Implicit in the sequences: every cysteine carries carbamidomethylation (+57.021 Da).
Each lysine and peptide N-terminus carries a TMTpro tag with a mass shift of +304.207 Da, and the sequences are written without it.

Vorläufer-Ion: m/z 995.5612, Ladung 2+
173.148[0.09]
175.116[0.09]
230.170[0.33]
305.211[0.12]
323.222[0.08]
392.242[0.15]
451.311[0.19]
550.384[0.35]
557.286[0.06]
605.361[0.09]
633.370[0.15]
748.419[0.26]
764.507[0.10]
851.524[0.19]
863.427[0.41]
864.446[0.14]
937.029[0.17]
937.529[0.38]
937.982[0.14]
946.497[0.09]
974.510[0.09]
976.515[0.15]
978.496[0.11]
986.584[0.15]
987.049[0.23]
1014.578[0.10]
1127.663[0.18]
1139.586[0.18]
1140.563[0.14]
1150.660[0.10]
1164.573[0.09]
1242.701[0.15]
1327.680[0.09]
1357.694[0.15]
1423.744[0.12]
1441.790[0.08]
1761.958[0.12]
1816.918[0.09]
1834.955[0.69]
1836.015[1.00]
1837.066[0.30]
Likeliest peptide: SQIDDLYSTIKV - 0.99
Chemical formula: C77[13C]14H150N16[15N]4O28 | Mass error: -10.1 ppm | Explained intensity: 33% | Bond coverage: 9 of 11 | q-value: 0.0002 | Protein: Long-chain-fatty-acid--CoA ligase 1 (ACSL1, P33121) | Protein positions: 687-698
Fragment matches: y2 at 550.384; y4 at 764.507; y8 at 1242.701; b1 at 392.242; b4 at 748.419; b5 at 863.427; b6 at 976.515; b7 at 1139.586; b9 at 1327.680; b11²⁺ at 937.029; b10-NH3 at 1423.744; prec-H2O²⁺ at 986.584; prec-NH3²⁺ at 987.049; tag ion at 305.211

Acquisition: Species listed for the study: Homo sapiens and Bos taurus. Recorded for this sample: strain: Expi293; material: cell line tryptic peptides; treatment: Tris quench. The digestion used trypsin. Fragmentation: HCD; instrument: Orbitrap Ascend.